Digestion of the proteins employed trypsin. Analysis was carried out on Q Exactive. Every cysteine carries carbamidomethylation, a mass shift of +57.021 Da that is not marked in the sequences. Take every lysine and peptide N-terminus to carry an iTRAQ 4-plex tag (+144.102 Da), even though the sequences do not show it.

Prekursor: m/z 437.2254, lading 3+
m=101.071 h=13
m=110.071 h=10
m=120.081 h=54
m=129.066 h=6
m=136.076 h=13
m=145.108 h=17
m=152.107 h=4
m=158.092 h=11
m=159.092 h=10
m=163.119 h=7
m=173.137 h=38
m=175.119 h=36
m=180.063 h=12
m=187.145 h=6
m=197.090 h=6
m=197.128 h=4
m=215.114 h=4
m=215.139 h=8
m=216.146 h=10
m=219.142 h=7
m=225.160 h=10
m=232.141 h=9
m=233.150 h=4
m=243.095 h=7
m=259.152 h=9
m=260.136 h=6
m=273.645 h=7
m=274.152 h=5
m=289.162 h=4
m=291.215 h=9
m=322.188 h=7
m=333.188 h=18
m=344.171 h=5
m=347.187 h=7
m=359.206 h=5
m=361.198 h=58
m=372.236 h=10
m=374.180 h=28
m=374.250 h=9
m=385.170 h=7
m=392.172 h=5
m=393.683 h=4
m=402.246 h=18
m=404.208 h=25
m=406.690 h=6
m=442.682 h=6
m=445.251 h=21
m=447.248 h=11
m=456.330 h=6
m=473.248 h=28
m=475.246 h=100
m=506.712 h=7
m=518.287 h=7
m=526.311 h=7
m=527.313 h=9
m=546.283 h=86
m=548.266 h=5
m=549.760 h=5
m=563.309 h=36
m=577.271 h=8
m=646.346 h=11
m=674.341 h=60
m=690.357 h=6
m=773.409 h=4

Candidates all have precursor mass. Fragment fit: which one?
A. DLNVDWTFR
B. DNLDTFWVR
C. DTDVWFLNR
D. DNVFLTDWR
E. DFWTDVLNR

D, DNVFLTDWR. b and y ions that find a matching peak: 3 for A, 3 for B, 5 for C, 7 for D and 4 for E.

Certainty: 0.99
Peak identities: 175.119 -> y1, 361.198 -> y2, 577.271 -> y4, 690.357 -> y5, 260.136 -> b1, 374.180 -> b2, 473.248 -> b3, 158.092 -> y1-NH3, 344.171 -> y2-NH3, 232.141 -> a1, 445.251 -> a3, 120.081 -> imm F, 159.092 -> imm W, 145.108 -> whole tag